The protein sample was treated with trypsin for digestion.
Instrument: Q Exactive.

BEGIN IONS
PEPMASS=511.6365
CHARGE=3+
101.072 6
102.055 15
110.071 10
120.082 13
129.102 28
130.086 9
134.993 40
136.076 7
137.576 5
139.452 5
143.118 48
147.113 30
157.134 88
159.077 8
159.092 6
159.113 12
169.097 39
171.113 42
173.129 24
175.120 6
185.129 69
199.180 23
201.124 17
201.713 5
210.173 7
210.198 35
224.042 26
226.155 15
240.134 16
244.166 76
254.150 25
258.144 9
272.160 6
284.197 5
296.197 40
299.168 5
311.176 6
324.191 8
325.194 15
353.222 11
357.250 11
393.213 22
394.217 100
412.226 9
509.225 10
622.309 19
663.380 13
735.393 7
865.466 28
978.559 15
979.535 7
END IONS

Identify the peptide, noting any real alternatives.
LAVASIIGQHWLPK
Reliability: very strong

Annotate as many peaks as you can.
147.113: y1
244.166: y2
357.250: y3
865.466: y7
978.559: y8
185.129: b2
284.197: b3
129.102: y1-H2O
130.086: y1-NH3
226.155: y2-H2O
157.134: a2
240.134: int VAS-H2O
254.150: int ASI-H2O
258.144: int VAS
272.160: int ASI
509.225: int GQHW
101.072: imm(Q)
110.071: imm(H)
159.092: imm(W)